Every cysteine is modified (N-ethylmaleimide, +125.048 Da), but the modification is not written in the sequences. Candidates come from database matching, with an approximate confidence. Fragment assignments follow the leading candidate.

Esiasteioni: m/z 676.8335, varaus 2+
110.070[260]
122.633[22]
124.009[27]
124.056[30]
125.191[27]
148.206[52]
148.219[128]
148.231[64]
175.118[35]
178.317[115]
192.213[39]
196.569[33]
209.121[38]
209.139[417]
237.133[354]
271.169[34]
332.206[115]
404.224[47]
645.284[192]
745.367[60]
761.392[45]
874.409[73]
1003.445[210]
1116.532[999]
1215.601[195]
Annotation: 175.118 -> y1, 404.224 -> y4, 745.367 -> y6, 874.409 -> y7, 1003.445 -> y8, 1116.532 -> y9, 1215.601 -> y10, 237.133 -> b2, 332.206 -> b3-18, 209.139 -> a2, 110.070 -> imm. H
Likeliest peptide: HVLEECLATGR
How sure: firm
Alternatives: none
PTMs: only the fixed ones; Mass error: -2.2 ppm; Matched intensity: 77%; Bond coverage: 7 of 10; Precursor neutral mass: 1351.652 Da

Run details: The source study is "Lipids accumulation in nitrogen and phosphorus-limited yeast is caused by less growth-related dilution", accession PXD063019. The study covers Yarrowia lipolytica and Rhodotorula toruloides. Sample conditions: strain: IFO0880; material: cells; method: label-free data-dependent acquisition, Orbitrap Fusion Lumos. The sample was digested using trypsin. MS2 fragmentation method: HCD.